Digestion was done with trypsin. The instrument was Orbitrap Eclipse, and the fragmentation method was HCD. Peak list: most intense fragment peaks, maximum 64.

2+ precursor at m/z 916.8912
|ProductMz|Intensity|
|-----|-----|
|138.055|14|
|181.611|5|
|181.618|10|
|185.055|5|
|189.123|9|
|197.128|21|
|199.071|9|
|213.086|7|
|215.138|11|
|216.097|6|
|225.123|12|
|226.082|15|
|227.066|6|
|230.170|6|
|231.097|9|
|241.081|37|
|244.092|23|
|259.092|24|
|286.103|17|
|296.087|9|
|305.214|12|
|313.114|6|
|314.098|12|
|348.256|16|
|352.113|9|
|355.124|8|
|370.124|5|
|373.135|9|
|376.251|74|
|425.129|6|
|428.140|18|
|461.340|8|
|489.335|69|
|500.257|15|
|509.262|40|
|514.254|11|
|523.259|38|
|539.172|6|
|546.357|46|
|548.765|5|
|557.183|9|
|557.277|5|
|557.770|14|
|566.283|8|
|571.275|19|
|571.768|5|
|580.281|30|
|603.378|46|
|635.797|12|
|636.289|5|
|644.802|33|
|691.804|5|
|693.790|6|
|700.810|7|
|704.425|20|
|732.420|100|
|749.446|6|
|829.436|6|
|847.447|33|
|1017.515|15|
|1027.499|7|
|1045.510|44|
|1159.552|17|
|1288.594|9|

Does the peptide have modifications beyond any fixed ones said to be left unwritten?
Yes; a TMTpro tag on the N-terminus and phosphorylation on S7.

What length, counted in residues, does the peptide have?
It has 14 residues.

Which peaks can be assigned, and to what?
y2 +LG	189.123
b1 +[+304.2071]-A	376.251
b2 +L	489.335
b3 +G	546.357
b4 +G	603.378
b5 +E	732.420
b6 +D	847.447
b6-18	829.436
b8-98	1045.510
b9-98	1159.552
b10-98	1288.594
a1	348.256
a2	461.340
a5	704.425
internal-EN-28	216.097
internal-EN-18	226.082
internal-EE-28	231.097
internal-EE-18	241.081
internal-EN	244.092
internal-EE	259.092
internal-ENE-18	355.124
internal-ENE	373.135
intact tag	305.214

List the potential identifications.
[+304.2071]-ALGGEDS[+79.9663]ENEEELG
Assignment confidence: very high

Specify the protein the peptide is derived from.
Myb-binding protein 1A (MYBBP1A, Q9BQG0), residues 769 to 782.

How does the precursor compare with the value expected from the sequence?
Compared with the calculated m/z (916.8915), the error amounts to -0.4 ppm.

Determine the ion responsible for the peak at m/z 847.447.
Identity of m/z 847.447: b6 - the first 6 residues (ALGGED), charge 1+.